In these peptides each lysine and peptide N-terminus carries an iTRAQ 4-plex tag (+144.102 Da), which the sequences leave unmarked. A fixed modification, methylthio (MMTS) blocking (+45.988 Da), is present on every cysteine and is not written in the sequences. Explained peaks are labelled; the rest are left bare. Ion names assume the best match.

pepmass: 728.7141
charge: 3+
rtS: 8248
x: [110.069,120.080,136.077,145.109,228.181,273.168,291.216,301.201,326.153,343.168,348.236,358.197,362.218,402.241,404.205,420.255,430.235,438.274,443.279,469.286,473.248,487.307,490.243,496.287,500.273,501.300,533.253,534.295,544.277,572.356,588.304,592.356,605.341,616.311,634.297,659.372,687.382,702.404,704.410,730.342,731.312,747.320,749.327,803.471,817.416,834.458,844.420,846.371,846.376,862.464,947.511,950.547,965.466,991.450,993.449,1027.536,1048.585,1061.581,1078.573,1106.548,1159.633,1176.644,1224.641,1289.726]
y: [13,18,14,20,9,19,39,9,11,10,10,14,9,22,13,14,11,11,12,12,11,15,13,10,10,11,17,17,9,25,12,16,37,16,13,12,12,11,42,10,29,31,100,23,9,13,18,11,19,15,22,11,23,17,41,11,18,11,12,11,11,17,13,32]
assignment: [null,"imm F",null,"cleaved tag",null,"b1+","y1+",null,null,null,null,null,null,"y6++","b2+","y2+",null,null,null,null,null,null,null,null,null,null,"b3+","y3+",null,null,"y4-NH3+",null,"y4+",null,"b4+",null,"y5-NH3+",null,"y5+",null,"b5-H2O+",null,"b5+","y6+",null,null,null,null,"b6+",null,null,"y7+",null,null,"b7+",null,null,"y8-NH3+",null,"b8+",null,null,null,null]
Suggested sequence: QMETDPFIQFVVANEK
Reliability: 99%
Chemical formula: C93[13C]6H154N22[15N]2O29S
Calculated monoisotopic mass: 2183.1176 Da
Matched intensity: 48%
Bond coverage: 15 of 15
Order taken from the database: none

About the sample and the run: The sample was sourced from Acidithiobacillus ferrooxidans ATCC 53993. The sample: strain: ATCC 53993; material: cells; itraq mix: control (114), adapted to 100 mM CdSO4 (115), 60 min shock in 75 mM CdSO4 (116). Digested with trypsin. Spectra from TripleTOF 5600.